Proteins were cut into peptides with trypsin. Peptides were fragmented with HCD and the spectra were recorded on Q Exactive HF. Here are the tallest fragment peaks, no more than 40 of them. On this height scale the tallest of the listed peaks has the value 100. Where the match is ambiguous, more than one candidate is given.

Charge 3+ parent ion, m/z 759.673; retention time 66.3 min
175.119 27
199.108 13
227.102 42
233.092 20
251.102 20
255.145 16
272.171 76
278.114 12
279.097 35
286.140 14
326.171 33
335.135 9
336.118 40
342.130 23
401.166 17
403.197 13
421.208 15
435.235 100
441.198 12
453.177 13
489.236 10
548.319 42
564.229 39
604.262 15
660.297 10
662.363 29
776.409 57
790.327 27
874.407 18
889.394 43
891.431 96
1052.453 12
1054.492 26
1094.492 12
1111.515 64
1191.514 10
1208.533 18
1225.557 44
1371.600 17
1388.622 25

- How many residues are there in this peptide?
  19 residues.

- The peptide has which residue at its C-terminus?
  Arginine, R.

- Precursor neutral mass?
  The m/z less the proton mass (1.00728), all multiplied by 3, is 2275.997 Da.

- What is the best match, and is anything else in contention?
  YDGLDPEVYNGYDNNIYPR, probability 99%

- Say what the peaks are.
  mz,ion
435.24,y(3)
891.43,y(7)
272.17,y(2)
1111.52,y(9)
776.41,y(6)
1225.56,y(10)
889.39,b(8)
227.10,int. PE
548.32,y(4)
336.12,b(3)
564.23,b(5)
279.10,b(2)
326.17,int. LDP
662.36,y(5)
175.12,y(1)
790.33,b(7)
1054.49,y(8)
1388.62,y(11)
342.13,int. DPE
251.10,a(2)
874.41,y(7)-NH3
1208.53,y(10)-NH3
1371.60,y(11)-NH3
401.17,int. DGLD
255.15,y(2)-NH3
286.14,int. DGL
199.11,int. PE-CO
278.11,int. YN
1094.49,y(9)-NH3
441.20,int. DPEV
1052.45,b(9)
489.24,int. PEVY
660.30,int. PEVYNG
335.14,int. YNG

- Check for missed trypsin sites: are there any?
  There are none.

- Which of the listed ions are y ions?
  y1, y2, y3, y4, y5, y6, y7, y8, y9, y10 and y11.

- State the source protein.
  Outer membrane protein (PBR_0332, D8DXY3), residues 1000 to 1018.